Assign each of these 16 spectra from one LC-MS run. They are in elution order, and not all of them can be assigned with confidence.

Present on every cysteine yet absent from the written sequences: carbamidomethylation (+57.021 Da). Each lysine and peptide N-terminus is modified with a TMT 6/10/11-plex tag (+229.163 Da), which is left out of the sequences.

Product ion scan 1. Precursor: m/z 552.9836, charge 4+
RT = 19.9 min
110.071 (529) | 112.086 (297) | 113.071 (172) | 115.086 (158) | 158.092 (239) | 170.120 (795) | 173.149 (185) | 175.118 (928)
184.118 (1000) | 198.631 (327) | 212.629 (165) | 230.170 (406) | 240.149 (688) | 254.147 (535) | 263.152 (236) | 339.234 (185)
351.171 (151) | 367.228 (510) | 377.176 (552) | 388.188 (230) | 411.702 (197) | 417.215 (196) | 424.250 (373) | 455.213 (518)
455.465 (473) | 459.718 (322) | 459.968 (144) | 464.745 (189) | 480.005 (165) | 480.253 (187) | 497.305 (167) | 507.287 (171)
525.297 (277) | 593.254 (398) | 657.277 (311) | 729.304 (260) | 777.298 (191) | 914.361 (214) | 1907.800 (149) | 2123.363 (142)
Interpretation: HGTEGSGGERHS[Phospho]DTDSDR [0.90]
Peak identities: 110.071 immonium H | 112.086 immonium R-NH3 | 158.092 y1-NH3+ | 175.118 y1+ | 184.118 b1++ | 212.629 b2++ | 230.170 tag ion | 254.147 b3-H2O++ | 263.152 b3++ | 339.234 a1+ | 367.228 b1+ | 377.176 y3+ | 424.250 b2+ | 497.305 a3+ | 507.287 b3-H2O+ | 525.297 b3+ | 593.254 y5+ | 657.277 y12-H3PO4++ | 729.304 y14-H3PO4++ | 777.298 y7-H3PO4+ | 914.361 y8-H3PO4+

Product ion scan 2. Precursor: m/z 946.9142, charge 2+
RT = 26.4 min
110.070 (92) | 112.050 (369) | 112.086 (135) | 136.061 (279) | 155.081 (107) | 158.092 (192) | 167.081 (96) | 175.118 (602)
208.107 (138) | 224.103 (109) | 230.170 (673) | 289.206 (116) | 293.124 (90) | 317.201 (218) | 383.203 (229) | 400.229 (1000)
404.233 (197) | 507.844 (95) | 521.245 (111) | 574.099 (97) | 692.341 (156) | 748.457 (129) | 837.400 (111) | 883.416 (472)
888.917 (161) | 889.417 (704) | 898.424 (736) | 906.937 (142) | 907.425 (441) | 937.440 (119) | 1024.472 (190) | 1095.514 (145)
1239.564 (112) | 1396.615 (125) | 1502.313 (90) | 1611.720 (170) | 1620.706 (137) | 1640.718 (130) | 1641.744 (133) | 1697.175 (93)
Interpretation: SSGSGSGSTSAGSSS[Phospho]PGAR [0.85]; alternatively SSGSGSGSTSAGSS[Phospho]SPGAR [0.10]
Positional isomers that this scan does not fully resolve.
Peak identities for the leading candidate: 112.086 immonium R-NH3 | 158.092 y1-NH3+ | 175.118 y1+ | 230.170 tag ion | 289.206 a1+ | 317.201 b1+ | 383.203 y4-NH3+ | 400.229 y4+ | 404.233 b2+ | 692.341 b6+ | 937.440 b9+ | 1024.472 b10+ | 1095.514 b11+ | 1239.564 b13+

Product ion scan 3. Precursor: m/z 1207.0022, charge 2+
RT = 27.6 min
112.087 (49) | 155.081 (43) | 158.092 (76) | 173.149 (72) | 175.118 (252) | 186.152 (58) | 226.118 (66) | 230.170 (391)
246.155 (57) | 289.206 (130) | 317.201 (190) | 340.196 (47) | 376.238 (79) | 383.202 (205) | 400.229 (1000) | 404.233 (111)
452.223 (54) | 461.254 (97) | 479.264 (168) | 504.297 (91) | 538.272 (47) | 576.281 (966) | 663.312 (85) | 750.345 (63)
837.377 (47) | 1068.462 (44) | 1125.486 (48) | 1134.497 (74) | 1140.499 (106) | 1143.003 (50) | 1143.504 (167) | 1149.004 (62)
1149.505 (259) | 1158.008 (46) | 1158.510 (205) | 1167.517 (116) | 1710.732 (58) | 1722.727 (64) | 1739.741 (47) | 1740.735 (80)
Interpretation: SSGN[Deamidated]SS[Phospho]SSGSGSGSTSAGSSSPGAR [0.90]
Peak identities: 112.087 immonium R-NH3 | 155.081 int(PG) | 158.092 y1-NH3+ | 175.118 y1+ | 226.118 int(PGA) | 230.170 tag ion | 246.155 y2+ | 289.206 a1+ | 317.201 b1+ | 376.238 a2+ | 383.202 y4-NH3+ | 400.229 y4+ | 404.233 b2+ | 461.254 b3+ | 576.281 b4+ | 663.312 b5+ | 1158.008 precursor-H3PO4++ | 1739.741 y21-H3PO4+ | 1740.735 y21-H3PO4+ isotope

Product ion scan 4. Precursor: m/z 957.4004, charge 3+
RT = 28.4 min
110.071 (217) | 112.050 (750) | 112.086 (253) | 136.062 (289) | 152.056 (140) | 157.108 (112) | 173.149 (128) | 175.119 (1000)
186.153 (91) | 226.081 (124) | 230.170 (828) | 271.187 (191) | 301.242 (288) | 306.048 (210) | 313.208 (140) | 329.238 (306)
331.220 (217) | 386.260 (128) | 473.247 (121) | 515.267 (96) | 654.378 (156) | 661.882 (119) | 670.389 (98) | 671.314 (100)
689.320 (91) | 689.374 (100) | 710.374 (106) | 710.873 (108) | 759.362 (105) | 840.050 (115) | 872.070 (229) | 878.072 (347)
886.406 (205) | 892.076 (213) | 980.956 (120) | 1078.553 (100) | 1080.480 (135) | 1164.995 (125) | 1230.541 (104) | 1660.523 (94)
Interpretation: VGPGNHGTEGSGGERHSDT[Phospho]DS[Phospho]DRR as its M+1 isotope [0.60]; alternatively VGPGNHGTEGSGGERHS[Phospho]DTDS[Phospho]DRR as its M+1 isotope [0.10]; alternatively VGPGNHGTEGS[Phospho]GGERHSDTDS[Phospho]DRR as its M+1 isotope [0.10]; alternatively something unlisted [0.20]
Positional isomers that this scan does not fully resolve.
Peak identities for the leading candidate: 110.071 immonium H | 112.086 immonium R-NH3 | 157.108 y1-H2O+ | 175.119 y1+ | 230.170 tag ion | 301.242 a1+ | 313.208 y2-H2O+ | 329.238 b1+ | 331.220 y2+ | 386.260 b2+ | 515.267 y4-H3PO4+ | 654.378 b5+ | 980.956 b18++ | 1078.553 b9+

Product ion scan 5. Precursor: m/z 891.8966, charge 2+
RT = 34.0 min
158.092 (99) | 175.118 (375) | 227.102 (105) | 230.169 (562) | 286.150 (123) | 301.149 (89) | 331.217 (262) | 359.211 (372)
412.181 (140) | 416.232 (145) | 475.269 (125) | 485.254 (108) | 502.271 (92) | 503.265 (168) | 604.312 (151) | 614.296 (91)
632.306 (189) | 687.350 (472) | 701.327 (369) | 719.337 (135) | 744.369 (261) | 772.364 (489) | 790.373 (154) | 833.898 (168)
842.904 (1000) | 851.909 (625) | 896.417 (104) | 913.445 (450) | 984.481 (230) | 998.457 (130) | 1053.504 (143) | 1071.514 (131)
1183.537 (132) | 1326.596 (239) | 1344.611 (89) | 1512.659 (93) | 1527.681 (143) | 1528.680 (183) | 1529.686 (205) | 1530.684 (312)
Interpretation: EGSES[Phospho]APEGQAQQR [0.99]
Peak identities: 158.092 y1-NH3+ | 175.118 y1+ | 227.102 int(PE) | 230.169 tag ion | 286.150 y2-NH3+ | 331.217 a1+ | 359.211 b1+ | 412.181 int(PEGQ) | 416.232 b2+ | 475.269 a3+ | 485.254 b3-H2O+ | 502.271 y4+ | 503.265 b3+ | 604.312 a4+ | 614.296 b4-H2O+ | 632.306 b4+ | 687.350 y6+ | 701.327 b5-H3PO4+ | 772.364 b6-H3PO4+ | 842.904 precursor-H3PO4++ | 896.417 y8-NH3+ | 913.445 y8+ | 984.481 y9+ | 998.457 b8-H3PO4+ | 1053.504 y10-H3PO4+ | 1183.537 b10-H3PO4+ | 1326.596 y13-H3PO4+

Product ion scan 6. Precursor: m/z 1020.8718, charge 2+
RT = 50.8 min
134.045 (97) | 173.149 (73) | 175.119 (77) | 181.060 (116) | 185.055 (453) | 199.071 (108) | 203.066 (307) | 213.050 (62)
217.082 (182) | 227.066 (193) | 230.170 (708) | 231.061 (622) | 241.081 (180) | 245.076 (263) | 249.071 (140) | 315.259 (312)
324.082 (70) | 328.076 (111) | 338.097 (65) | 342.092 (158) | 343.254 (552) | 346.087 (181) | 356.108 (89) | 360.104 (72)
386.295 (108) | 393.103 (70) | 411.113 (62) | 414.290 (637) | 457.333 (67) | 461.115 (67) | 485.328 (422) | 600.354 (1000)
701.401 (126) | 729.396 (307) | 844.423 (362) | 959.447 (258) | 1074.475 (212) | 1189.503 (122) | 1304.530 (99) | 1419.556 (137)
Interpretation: LAADEDDDDDDEEDDD [0.99]
Peak identities: 134.045 y1+ | 217.082 int(DE-CO) | 227.066 int(DE-H2O) | 230.170 tag ion | 231.061 y2-H2O+ | 245.076 int(DE) | 249.071 y2+ | 315.259 a1+ | 342.092 int(DED-H2O) | 343.254 b1+ | 346.087 y3-H2O+ | 360.104 int(DED) | 386.295 a2+ | 414.290 b2+ | 457.333 a3+ | 461.115 int(DDDD) | 485.328 b3+ | 600.354 b4+ | 701.401 a5+ | 729.396 b5+ | 844.423 b6+ | 959.447 b7+ | 1074.475 b8+ | 1189.503 b9+ | 1304.530 b10+ | 1419.556 b11+

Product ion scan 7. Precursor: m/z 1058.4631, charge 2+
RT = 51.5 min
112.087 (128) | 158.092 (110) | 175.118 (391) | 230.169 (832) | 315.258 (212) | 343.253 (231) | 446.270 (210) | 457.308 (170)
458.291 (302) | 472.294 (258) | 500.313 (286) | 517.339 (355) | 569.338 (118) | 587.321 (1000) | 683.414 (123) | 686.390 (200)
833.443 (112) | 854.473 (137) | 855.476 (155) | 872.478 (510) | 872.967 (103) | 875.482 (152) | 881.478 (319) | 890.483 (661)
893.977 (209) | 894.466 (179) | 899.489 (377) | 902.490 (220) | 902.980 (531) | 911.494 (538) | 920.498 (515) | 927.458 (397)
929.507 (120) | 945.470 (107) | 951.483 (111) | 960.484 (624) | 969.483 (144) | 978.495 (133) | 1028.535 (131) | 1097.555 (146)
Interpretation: GGRS[Phospho]RS[Phospho]SS[Phospho]PVTELASR [0.40]; alternatively GGRS[Phospho]RSS[Phospho]S[Phospho]PVTELASR [0.20]; alternatively GGRSRS[Phospho]S[Phospho]S[Phospho]PVTELASR [0.15]; alternatively something unlisted [0.25]
Positional isomers that this scan does not fully resolve.
Peak identities for the leading candidate: 112.087 immonium R-NH3 | 158.092 y1-NH3+ | 175.118 y1+ | 230.169 tag ion | 446.270 y4+ | 500.313 b3+ | 569.338 b4-H3PO4+ | 854.473 y8-H2O+ | 872.478 y8+ | 1028.535 y10-H3PO4+

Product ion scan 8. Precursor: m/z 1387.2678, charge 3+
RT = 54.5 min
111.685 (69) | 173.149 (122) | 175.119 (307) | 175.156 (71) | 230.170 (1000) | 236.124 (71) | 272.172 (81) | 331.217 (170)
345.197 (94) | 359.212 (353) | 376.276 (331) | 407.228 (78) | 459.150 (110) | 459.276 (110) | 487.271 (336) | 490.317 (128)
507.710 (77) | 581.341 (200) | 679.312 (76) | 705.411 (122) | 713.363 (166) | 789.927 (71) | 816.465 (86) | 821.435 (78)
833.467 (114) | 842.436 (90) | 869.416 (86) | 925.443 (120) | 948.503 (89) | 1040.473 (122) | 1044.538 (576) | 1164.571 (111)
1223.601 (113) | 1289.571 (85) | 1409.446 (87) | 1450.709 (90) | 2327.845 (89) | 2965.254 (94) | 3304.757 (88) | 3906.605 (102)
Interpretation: EQPEM[Oxidation]EDANS[Phospho]EKS[Phospho]INEEN[Deamidated]GEVSEDQSQNK as its M+1 isotope [0.55]; alternatively EQPEM[Oxidation]EDANS[Phospho]EKS[Phospho]INEENGEVSEDQSQNK as its M+2 isotope [0.15]; alternatively EQPEM[Oxidation]EDANS[Phospho]EKS[Phospho]IN[Deamidated]EENGEVSEDQSQNK as its M+1 isotope [0.10]; alternatively something unlisted [0.20]
The 1 Da shift has two readings: isotope or deamidation.
Peak identities for the leading candidate: 230.170 tag ion | 331.217 a1+ | 359.212 b1+ | 376.276 y1+ | 459.276 a2+ | 487.271 b2+ | 490.317 y2+ | 705.411 y4+ | 713.363 b4+ | 833.467 y5+ | 925.443 b6-CH4SO+ | 948.503 y6+ | 1040.473 b7-CH4SO+ | 1164.571 y8+

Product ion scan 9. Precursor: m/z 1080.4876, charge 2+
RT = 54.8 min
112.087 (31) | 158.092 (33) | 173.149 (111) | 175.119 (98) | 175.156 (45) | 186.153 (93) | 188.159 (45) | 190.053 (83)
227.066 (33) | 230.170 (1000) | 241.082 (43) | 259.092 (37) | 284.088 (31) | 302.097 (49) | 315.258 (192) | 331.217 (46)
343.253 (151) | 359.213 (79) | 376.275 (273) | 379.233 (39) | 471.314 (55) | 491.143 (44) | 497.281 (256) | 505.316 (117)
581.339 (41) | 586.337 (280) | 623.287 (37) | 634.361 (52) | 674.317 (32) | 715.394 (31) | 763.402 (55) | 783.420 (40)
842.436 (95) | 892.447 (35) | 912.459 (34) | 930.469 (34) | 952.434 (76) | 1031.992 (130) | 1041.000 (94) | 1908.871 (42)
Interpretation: IQDQS[Phospho]EEEEEEEK [0.99]
Peak identities: 230.170 tag ion | 315.258 a1+ | 343.253 b1+ | 376.275 y1+ | 471.314 b2+ | 505.316 y2+ | 586.337 b3+ | 634.361 y3+ | 763.402 y4+ | 783.420 b5-H3PO4+ | 892.447 y5+ | 912.459 b6-H3PO4+

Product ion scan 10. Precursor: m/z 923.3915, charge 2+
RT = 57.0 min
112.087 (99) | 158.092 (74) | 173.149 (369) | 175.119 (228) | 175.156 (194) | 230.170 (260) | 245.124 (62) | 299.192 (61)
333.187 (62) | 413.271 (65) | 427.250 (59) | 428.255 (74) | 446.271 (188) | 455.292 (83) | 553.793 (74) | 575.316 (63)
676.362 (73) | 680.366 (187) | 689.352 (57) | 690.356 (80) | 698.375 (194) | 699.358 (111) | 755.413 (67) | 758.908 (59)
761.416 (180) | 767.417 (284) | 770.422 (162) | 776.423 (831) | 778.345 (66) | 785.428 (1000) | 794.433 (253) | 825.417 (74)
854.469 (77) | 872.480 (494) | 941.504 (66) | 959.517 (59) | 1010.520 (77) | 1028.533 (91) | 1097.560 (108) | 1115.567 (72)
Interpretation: S[Phospho]RS[Phospho]SS[Phospho]PVTELASR [0.70]; alternatively S[Phospho]RS[Phospho]S[Phospho]SPVTELASR [0.15]; alternatively S[Phospho]RSS[Phospho]S[Phospho]PVTELASR [0.10]
Positional isomers that this scan does not fully resolve.
Peak identities for the leading candidate: 112.087 immonium R-NH3 | 158.092 y1-NH3+ | 175.119 y1+ | 230.170 tag ion | 245.124 y2-NH3+ | 333.187 y3+ | 446.271 y4+ | 455.292 b2-H3PO4+ | 575.316 y5+ | 676.362 y6+ | 854.469 y8-H2O+ | 872.480 y8+ | 941.504 y9-H3PO4+ | 1028.533 y10-H3PO4+

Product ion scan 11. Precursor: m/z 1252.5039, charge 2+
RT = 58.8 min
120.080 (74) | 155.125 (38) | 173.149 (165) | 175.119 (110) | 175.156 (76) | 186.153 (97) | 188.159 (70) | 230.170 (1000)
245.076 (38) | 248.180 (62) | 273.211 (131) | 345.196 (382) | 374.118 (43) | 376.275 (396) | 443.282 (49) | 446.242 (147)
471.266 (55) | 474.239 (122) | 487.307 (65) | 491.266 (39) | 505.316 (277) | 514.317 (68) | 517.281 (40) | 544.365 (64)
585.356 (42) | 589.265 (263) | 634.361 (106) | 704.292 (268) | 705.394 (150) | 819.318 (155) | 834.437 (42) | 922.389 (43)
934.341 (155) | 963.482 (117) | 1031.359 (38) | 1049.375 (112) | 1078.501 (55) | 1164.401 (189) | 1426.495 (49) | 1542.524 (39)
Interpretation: DEDDDDDDFDDEEAEEK [0.99]
Peak identities: 120.080 immonium F | 230.170 tag ion | 245.076 int(ED) | 345.196 b1+ | 374.118 int(DEE) | 376.275 y1+ | 446.242 a2+ | 474.239 b2+ | 487.307 y2-H2O+ | 505.316 y2+ | 589.265 b3+ | 634.361 y3+ | 704.292 b4+ | 705.394 y4+ | 819.318 b5+ | 834.437 y5+ | 934.341 b6+ | 963.482 y6+ | 1031.359 b7-H2O+ | 1049.375 b7+ | 1078.501 y7+ | 1164.401 b8+ | 1426.495 b10+

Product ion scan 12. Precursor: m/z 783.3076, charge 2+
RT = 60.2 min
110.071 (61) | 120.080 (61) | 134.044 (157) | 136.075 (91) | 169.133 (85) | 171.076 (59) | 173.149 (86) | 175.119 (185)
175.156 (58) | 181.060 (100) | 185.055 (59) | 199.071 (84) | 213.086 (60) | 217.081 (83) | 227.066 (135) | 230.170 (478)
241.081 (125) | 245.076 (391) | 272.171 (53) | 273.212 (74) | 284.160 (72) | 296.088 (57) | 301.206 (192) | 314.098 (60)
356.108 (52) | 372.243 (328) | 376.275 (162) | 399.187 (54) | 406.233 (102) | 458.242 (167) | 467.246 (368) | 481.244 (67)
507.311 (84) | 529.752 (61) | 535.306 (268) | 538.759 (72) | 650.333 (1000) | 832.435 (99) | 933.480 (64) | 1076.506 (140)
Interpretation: AAYDIS[Phospho]EDEED [0.99]
Peak identities: 134.044 y1+ | 136.075 immonium Y | 230.170 tag ion | 245.076 y2-H2O+ | 273.212 a1+ | 301.206 b1+ | 372.243 b2+ | 507.311 a3+ | 535.306 b3+ | 650.333 b4+ | 832.435 b6-H3PO4+ | 1076.506 b8-H3PO4+

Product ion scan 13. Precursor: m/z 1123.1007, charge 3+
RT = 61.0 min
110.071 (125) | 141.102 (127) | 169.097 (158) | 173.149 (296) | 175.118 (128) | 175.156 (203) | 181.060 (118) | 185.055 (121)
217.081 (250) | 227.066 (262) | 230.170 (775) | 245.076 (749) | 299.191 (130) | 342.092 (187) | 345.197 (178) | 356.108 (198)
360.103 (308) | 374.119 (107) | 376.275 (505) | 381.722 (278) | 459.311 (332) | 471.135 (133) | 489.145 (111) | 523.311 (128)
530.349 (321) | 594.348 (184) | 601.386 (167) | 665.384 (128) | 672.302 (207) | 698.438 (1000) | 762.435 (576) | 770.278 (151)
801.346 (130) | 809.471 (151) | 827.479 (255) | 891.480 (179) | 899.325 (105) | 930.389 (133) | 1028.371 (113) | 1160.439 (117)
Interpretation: S[Phospho]EEDEEDDEDEDEDEDEIEPAAM[Oxidation]K [0.90]
Peak identities: 230.170 tag ion | 342.092 int(EDD-H2O) | 356.108 int(EED-H2O) | 360.103 int(EDD) | 374.119 int(EED) | 376.275 y1+ | 381.722 y5++ | 459.311 y2-CH4SO+ | 489.145 int(DEED) | 523.311 y2+ | 530.349 y3-CH4SO+ | 594.348 y3+ | 601.386 y4-CH4SO+ | 665.384 y4+ | 672.302 b4-H3PO4+ | 698.438 y5-CH4SO+ | 762.435 y5+ | 770.278 b4+ | 801.346 b5-H3PO4+ | 827.479 y6-CH4SO+ | 891.480 y6+ | 899.325 b5+ | 930.389 b6-H3PO4+ | 1028.371 b6+ | 1160.439 b8-H3PO4+

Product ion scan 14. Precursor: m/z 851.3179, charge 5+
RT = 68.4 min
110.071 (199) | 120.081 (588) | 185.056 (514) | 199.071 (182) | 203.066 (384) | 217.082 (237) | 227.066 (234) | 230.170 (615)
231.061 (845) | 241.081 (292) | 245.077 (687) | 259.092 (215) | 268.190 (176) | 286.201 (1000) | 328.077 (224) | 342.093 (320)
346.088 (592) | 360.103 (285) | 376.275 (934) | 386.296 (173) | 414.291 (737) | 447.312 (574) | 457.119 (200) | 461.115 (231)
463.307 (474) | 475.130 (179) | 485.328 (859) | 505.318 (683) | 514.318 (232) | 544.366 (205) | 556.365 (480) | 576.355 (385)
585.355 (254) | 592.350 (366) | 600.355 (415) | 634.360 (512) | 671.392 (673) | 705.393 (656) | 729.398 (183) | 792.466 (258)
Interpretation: LAADEDDDDDDEEDDDEDDDDDDFDDEEAEEKA [0.60]; alternatively something unlisted [0.40]
Peak identities: 120.081 immonium F | 230.170 tag ion | 342.093 int(DED-H2O) | 346.088 int(DDD) | 360.103 int(DED) | 386.296 a2+ | 414.291 b2+ | 447.312 y2+ | 461.115 int(DDDD) | 475.130 int(DEDD) | 485.328 b3+ | 576.355 y3+ | 600.355 b4+ | 705.393 y4+ | 729.398 b5+

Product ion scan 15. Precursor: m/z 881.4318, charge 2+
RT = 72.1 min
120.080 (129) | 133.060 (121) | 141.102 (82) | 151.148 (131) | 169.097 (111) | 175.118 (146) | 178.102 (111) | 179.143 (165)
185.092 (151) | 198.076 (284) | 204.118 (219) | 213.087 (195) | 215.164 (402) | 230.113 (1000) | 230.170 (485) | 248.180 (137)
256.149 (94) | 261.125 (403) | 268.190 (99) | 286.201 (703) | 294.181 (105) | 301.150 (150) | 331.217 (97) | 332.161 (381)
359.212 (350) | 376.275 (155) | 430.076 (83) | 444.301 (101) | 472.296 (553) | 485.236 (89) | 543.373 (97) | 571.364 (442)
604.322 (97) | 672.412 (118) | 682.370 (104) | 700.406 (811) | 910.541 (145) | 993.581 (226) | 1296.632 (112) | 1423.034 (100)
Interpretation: ELVEPLT[Phospho]PSGEAPN [0.90]; alternatively ELVEPLTPS[Phospho]GEAPN [0.10]
Positional isomers that this scan does not fully resolve.
Peak identities for the leading candidate: 133.060 y1+ | 141.102 int(AP-CO) | 169.097 int(AP) | 185.092 int(PS) | 213.087 y2-NH3+ | 230.113 y2+ | 230.170 tag ion | 301.150 y3+ | 331.217 a1+ | 359.212 b1+ | 444.301 a2+ | 472.296 b2+ | 543.373 a3+ | 571.364 b3+ | 672.412 a4+ | 700.406 b4+ | 910.541 b6+ | 993.581 b7-H3PO4+

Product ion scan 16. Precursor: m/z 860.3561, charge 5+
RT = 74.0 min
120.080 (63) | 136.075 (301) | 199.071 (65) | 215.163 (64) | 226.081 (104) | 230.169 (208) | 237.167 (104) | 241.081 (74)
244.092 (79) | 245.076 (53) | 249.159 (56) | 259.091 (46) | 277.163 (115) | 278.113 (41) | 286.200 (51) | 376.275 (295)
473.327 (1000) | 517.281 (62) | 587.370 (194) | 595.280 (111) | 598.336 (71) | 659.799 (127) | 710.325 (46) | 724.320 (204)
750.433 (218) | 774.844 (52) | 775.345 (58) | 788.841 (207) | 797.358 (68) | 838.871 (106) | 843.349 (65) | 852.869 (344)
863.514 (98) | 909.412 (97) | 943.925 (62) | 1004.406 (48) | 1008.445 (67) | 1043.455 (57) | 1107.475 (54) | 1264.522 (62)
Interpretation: TGEEREEEEEEQIS[Phospho]ES[Phospho]ES[Phospho]EDEENEIIYNPK [0.85]; alternatively something unlisted [0.15]
Peak identities: 136.075 immonium Y | 226.081 int(EN-H2O) | 230.169 tag ion | 237.167 y2++ | 241.081 int(EE-H2O) | 244.092 int(EN) | 245.076 int(ED) | 259.091 int(EE) | 278.113 int(YN) | 376.275 y1+ | 473.327 y2+ | 517.281 b3+ | 587.370 y3+ | 595.280 b8++ | 659.799 b9++ | 724.320 b10++ | 750.433 y4+ | 788.841 b11++ | 852.869 b12++ | 863.514 y5+ | 909.412 b13++ | 943.925 b14-H3PO4++ | 1008.445 b15-H3PO4++

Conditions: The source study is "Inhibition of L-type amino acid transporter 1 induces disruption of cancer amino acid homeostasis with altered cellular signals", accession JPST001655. Taxonomy: Homo sapiens. Recorded for this sample: material: biliary tract cancer cells; strain: KKU-100; time: 15 min; extract: Fe(III)-IMAC phosphopeptide enrichment. The proteins underwent trypsin digestion. What were the spectra measured on? Q Exactive.